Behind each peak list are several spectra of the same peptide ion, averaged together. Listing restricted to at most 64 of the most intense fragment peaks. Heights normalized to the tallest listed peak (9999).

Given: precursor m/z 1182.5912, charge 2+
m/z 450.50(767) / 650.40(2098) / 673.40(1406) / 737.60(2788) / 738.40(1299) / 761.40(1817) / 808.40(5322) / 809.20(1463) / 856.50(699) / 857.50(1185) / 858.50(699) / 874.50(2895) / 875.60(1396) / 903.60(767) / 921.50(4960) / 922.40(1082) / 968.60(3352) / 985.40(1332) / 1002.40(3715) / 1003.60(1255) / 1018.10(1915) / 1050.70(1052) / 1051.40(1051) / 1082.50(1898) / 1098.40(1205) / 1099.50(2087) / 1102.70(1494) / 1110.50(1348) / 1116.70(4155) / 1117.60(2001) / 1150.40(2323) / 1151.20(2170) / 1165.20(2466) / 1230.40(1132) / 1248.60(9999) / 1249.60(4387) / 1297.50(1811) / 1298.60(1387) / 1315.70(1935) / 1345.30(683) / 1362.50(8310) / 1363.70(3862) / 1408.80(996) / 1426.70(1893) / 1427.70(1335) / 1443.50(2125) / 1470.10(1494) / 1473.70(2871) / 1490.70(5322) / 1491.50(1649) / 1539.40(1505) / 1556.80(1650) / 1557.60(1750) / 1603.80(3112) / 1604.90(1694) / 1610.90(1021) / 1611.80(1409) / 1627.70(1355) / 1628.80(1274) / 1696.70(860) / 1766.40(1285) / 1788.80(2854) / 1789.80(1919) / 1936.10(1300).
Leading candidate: AEEVFGQIQNPTEIASSIM(ox)GVK [0.99]
Mods: oxidation on M19
Chemical formula: C102H166N26O36S
Source protein: U2 small nuclear ribonucleoprotein A' (lea1, Q9USX8)
Residues: 157-178
Species: Schizosaccharomyces pombe
Peaks accounted for:
m/z 650.40: y(6)
m/z 761.40: b(7)
m/z 808.40: y(8)
m/z 856.50: b(8)-18
m/z 857.50: b(8)-17 or y(16)-18^2+
m/z 874.50: b(8)
m/z 875.60: b(8) isotope
m/z 903.60: y(9)-18
m/z 921.50: y(9)
m/z 922.40: y(9) isotope
m/z 968.60: y(18)^2+
m/z 985.40: b(9)-17
m/z 1002.40: b(9)
m/z 1003.60: b(9) isotope
m/z 1018.10: y(19)^2+
m/z 1050.70: y(10)
m/z 1082.50: y(20)^2+
m/z 1098.40: b(10)-18
m/z 1099.50: b(10)-17
m/z 1116.70: b(10)
m/z 1117.60: b(10) isotope
m/z 1248.60: y(12)
m/z 1249.60: y(12) isotope
m/z 1297.50: b(12)-17
m/z 1298.60: b(12)-17 isotope
m/z 1362.50: y(13)
m/z 1363.70: y(13) isotope
m/z 1426.70: b(13)-17
m/z 1427.70: b(13)-17 isotope
m/z 1443.50: b(13)
m/z 1473.70: y(14)-17
m/z 1490.70: y(14)
m/z 1491.50: y(14) isotope
m/z 1556.80: b(14)
m/z 1603.80: y(15)
m/z 1604.90: y(15) isotope
m/z 1627.70: b(15)
m/z 1628.80: b(15) isotope
m/z 1696.70: b(16)-18
m/z 1788.80: y(17)
m/z 1789.80: y(17) isotope
m/z 1936.10: y(18)

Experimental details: The sample material stems from Schizosaccharomyces pombe. Fragmentation: CID. Fragments were measured at unit resolution, so match them within 0.5 m/z.